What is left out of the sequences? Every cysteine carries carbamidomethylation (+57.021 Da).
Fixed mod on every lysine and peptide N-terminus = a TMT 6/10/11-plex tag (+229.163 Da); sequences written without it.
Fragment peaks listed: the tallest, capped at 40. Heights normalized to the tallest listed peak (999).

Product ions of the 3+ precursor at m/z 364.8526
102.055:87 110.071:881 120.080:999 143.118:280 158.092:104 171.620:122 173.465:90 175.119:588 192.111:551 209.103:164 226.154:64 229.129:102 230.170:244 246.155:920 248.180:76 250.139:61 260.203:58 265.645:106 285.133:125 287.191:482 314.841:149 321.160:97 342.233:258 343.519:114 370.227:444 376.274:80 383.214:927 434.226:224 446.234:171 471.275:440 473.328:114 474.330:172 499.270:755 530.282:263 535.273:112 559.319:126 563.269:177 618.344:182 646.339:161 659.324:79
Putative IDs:
* GM[Oxidation]EFHAR	near certain
Error: -2.3 ppm; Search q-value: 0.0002
Assignments: Imm-E = 102.06 | Imm-H = 110.07 | Imm-F = 120.08 | y_1-NH3 = 158.09 | y_1 = 175.12 | y_3^2 = 192.11 | int HA = 209.10 | y_2-NH3 = 229.13 | tag ion = 230.17 | y_2 = 246.16 | y_4^2 = 265.65 | int FH = 285.13 | b_1 = 287.19 | y_5-H2O^2 = 321.16 | precursor-CH4SO^3 = 343.52 | b_2-CH4SO = 370.23 | y_3 = 383.21 | b_2 = 434.23 | b_3-CH4SO = 499.27 | y_4 = 530.28 | a_3 = 535.27 | b_3 = 563.27 | b_4-CH4SO = 646.34 | y_5 = 659.32

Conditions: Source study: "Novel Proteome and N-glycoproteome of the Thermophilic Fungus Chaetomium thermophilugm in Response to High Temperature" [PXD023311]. The sample derives from Thermochaetoides thermophila. Sample conditions: strain: CGMCC 3.17990; material: mycelium; medium: CCM medium; time: 3 days growth; temperature: 30, 50 and 55 °C mixed in one TMT set; fraction: 3. Enzyme used for proteolysis: trypsin. Instrument: Q Exactive Plus (fragmentation by HCD).